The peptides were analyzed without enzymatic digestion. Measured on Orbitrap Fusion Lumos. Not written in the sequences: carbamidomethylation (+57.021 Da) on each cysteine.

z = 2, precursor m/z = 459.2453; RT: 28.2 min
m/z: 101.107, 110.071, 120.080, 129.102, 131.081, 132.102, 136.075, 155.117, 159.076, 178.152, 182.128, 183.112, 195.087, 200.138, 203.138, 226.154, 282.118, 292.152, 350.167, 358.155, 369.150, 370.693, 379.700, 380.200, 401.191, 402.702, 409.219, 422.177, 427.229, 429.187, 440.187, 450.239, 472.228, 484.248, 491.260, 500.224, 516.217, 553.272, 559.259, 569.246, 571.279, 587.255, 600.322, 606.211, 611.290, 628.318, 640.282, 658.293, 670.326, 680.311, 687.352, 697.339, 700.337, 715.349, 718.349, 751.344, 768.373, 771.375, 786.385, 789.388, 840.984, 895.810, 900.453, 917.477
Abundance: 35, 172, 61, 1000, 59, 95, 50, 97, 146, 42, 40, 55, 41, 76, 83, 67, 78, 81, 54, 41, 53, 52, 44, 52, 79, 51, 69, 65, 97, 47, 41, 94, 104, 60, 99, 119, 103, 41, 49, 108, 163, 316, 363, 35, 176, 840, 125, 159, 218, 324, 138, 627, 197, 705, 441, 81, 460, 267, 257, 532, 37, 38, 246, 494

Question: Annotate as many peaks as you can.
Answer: {"y1": 132.102, "y2": 203.138, "y4": 427.229, "y5": 484.248, "y6": 571.279, "y7": 718.349, "y8": 789.388, "b2": 200.138, "b5": 491.260, "b6": 628.318, "b7": 715.349, "b8": 786.385, "y4-H2O": 409.219, "y6-H2O": 553.272, "y7-H2O": 700.337, "y8-H2O": 771.375, "b2-H2O": 182.128, "b2-NH3": 183.112, "b6-NH3": 611.290, "b7-H2O": 697.339, "b8-H2O": 768.373, "a1": 101.107, "a6": 600.322, "a7": 687.352, "parent-H2O^2": 450.239, "parent": 917.477, "SA-CO internal": 131.081, "SA internal": 159.076, "GH internal": 195.087, "SGH internal": 282.118, "SGHS internal": 369.150, "FSGH internal": 429.187, "H immonium": 110.071, "F immonium": 120.080}

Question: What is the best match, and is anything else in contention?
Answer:
1. KAFSGHSAL 0.99